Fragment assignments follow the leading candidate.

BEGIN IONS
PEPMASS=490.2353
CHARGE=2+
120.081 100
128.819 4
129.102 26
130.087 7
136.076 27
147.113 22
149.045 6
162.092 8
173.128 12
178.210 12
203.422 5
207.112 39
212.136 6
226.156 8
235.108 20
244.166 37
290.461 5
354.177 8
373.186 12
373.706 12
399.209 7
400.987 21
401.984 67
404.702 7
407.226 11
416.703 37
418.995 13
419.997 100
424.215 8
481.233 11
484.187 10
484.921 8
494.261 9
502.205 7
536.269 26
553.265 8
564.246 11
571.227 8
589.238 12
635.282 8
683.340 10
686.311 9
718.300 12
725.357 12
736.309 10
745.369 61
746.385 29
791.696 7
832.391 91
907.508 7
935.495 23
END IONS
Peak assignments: 120.08 imm. F, 832.39 y8, 745.37 y7, 207.11 a2, 244.17 y2, 416.70 y8 2+, 136.08 imm. Y, 129.10 y1-H2O, 147.11 y1, 235.11 b2, 718.30 b7-H2O, 373.19 y7 2+, 407.23 y3, 481.23 prec-H2O 2+, 736.31 b7, 494.26 y4, 226.16 y2-H2O, 130.09 y1-NH3
Sequence: FSGGHSYPK
Match probability: 0.99
Calculated mass: 978.4559 Da; Precursor mass error: +0.1 ppm; Bonds covered: 6 of 8; Neutral mass: 978.456 Da; Peptide ends: one end was not made by the enzyme; Order taken from the database: G3-H5

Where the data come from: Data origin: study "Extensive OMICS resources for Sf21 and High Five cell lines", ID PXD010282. Species in the dataset: Spodoptera frugiperda and Trichoplusia ni. The sample: strain: High Five; material: cells; extract: tryptic peptides, high pH reversed-phase prefractionated; method: MaxQuant Andromeda peak list, HCD FTMS. The digest was prepared with trypsin. The software merged each recognised isotope cluster into one peak at charge 1.